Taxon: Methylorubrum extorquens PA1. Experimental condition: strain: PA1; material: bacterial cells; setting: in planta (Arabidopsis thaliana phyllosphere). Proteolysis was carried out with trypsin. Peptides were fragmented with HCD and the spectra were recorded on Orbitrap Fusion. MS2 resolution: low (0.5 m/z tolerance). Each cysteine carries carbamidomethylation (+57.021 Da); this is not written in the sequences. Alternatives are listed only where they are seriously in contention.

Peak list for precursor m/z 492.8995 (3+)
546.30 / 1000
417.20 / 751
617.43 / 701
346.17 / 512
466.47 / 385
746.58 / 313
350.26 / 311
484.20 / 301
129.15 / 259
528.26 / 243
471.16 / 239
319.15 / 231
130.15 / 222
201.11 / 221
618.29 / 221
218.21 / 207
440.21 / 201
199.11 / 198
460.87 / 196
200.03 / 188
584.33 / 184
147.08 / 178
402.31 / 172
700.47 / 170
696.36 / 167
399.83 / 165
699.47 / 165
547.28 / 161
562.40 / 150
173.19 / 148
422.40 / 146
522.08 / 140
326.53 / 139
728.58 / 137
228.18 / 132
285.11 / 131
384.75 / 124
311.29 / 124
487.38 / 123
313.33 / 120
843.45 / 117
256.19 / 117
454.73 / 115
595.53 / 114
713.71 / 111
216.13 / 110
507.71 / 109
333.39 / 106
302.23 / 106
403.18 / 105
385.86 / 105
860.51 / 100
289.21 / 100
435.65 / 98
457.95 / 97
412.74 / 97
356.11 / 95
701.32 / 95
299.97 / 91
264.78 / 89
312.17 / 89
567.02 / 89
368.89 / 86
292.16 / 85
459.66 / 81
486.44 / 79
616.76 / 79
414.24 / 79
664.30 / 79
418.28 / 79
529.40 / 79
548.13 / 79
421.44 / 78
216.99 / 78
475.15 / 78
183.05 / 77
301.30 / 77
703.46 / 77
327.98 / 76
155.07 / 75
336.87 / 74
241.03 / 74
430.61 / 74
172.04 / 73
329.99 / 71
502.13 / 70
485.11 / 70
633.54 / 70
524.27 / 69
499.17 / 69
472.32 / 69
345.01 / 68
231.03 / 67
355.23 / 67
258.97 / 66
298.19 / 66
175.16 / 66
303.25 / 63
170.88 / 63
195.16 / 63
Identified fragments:
- 129.15: y1-H2O
- 147.08: y1
- 218.21: y2
- 228.18: b2
- 289.21: y3
- 346.17: y4
- 417.20: y5
- 418.28: y5 13C
- 440.21: b4-H2O
- 466.47: b9²⁺
- 528.26: y6-H2O
- 529.40: y6-H2O 13C
- 546.30: y6
- 547.28: y6 13C
- 617.43: y7
- 618.29: y7 13C
- 746.58: y8
- 860.51: b8
First choice: INTEGSEEAEAGAAK
Confidence: confident
Modifications: none
Theoretical neutral mass: 1475.6740 Da
Precursor error: +1.8 ppm
Source protein: Ferritin-like domain-containing protein (KEC54_20385, A0AAX3WBF3)
Species: Methylorubrum extorquens
Observed mass: 1475.677 Da
Residues whose order the peaks leave open: I1-N2, T3-E7